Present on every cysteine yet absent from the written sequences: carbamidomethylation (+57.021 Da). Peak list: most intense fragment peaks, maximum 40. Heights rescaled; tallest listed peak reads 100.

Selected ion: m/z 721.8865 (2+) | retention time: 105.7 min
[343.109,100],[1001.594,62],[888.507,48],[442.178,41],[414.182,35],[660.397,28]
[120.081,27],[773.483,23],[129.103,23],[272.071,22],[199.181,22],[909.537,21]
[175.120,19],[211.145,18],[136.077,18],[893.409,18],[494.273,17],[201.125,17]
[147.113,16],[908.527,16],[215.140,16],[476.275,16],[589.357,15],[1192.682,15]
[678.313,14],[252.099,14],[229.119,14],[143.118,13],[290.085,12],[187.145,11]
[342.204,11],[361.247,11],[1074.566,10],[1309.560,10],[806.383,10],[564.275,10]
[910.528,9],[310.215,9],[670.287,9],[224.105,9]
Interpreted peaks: 343.109 -> b3 | 1001.594 -> y9 | 888.507 -> y8 | 442.178 -> b4 | 414.182 -> a4 | 660.397 -> y6 | 773.483 -> y7 | 129.103 -> y1-H2O | 272.071 -> b2 | 201.125 -> internal-LD-CO | 147.113 -> y1 | 215.140 -> internal-TI | 476.275 -> y4 | 589.357 -> y5 | 229.119 -> internal-LD | 187.145 -> internal-TI-CO | 342.204 -> internal-LDL | 361.247 -> y3 | 670.287 -> b6
Possible peptides:
#1 [-17.0265]-QCAVLDLALDTIK [firm]
Formula: C63H107N15O21S; Monoisotopic mass: 1441.7487 Da; Precursor error: +6.8 ppm; Matched intensity: 62%; Protein match: Protein unc-13 homolog B (UNC13B, O14795); Observed mass: 1441.758 Da; Stretches of unproven order: Q1-C2, T11-I12

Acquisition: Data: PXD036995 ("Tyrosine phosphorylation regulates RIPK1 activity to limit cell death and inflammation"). The sample was prepared from Homo sapiens. Sample details: strain: HEK293T; material: cells; genotype: overexpression of Flag-tagged human RIPK1; treatment: anti-Flag pull-down of Flag-RIPK1; extract: anti-Flag immunoprecipitate, in-gel tryptic digest. The proteins were cleaved with trypsin. The mass spectrometer used was Orbitrap Fusion, with HCD as the fragmentation method.